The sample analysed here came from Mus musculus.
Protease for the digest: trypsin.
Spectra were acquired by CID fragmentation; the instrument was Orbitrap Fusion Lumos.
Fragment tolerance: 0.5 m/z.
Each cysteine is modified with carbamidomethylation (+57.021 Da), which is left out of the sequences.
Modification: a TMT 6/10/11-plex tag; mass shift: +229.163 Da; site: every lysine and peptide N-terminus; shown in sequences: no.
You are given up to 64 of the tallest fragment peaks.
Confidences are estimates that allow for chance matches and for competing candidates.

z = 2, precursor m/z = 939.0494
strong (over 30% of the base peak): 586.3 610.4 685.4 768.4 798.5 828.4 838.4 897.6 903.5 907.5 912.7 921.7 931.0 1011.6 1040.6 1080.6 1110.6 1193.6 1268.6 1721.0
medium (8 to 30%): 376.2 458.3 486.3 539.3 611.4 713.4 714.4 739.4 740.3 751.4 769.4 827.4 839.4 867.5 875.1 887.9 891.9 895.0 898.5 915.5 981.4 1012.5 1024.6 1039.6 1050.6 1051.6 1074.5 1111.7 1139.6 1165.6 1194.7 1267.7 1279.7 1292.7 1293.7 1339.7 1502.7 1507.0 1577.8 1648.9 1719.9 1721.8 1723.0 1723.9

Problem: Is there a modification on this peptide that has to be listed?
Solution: None to report.

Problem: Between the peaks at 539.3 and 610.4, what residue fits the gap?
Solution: Gap: 71.1 | Match: alanine (A) | Residue mass: 71.0

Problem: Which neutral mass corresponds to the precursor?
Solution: The m/z less the proton mass (1.00728), all multiplied by 2, is 1876.084 Da.

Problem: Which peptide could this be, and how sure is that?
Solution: AANLNNLVVEAYK [0.99]

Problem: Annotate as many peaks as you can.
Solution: 376.2 -> y1; 458.3 -> a3; 486.3 -> b3; 539.3 -> y2; 610.4 -> y3; 611.4 -> y3 M+1; 685.4 -> a5; 713.4 -> b5; 739.4 -> y4; 827.4 -> b6; 838.4 -> y5; 931.0 -> prec-NH3^2; 1039.6 -> b8; 1050.6 -> y7; 1267.7 -> b10

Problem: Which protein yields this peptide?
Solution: Integrin beta-8 (Itgb8, Q0VBD0), residues 370 to 382.

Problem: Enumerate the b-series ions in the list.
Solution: b3, b5, b6, b8 and b10.

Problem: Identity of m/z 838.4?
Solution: Ion: y5. m/z: 838.4. Corresponds to the last 5 residues (VEAYK), charge 1+.

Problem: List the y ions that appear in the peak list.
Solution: y1, y2, y3, y4, y5 and y7.